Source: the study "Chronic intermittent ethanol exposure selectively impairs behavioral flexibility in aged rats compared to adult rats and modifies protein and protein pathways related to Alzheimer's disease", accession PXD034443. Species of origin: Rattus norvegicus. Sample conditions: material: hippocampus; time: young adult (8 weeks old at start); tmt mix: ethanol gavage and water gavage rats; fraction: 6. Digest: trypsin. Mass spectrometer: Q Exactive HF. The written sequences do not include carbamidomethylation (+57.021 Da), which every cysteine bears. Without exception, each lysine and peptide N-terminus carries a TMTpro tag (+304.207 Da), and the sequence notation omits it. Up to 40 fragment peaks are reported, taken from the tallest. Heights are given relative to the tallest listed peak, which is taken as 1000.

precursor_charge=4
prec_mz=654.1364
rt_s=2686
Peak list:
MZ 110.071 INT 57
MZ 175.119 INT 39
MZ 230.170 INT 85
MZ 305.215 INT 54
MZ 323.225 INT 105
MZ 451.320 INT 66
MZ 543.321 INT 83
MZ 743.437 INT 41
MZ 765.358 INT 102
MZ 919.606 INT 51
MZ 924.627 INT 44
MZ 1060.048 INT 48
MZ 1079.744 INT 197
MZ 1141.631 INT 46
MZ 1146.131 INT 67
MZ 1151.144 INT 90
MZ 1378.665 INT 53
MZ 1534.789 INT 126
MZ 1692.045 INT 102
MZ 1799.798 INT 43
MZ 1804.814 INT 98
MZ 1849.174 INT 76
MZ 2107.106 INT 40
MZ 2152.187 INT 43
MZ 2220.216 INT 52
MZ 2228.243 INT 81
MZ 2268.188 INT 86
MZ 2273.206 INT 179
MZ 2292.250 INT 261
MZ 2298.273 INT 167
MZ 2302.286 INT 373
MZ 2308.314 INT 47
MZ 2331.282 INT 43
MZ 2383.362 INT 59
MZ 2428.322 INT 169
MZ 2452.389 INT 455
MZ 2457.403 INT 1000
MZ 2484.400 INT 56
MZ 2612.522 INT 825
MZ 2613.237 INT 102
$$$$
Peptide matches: {"SEEDSSYKPVKK": "good, 90%"}
PTMs: only the fixed ones | Formula: C92[13C]28H197N19[15N]8O35 | Error: -0.1 ppm | Bond coverage: 3 of 11 | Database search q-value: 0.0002 | Taxon: Rattus norvegicus | Precursor neutral mass: 2612.516 Da | Residues whose order the peaks leave open: S1-D4, S5-K8, P9-K11
Marked peaks: intact tag (305.215) | y1 (451.320) | b4 (765.358) | y4 (1079.744) | b8 (1534.789) | y8 (1849.174)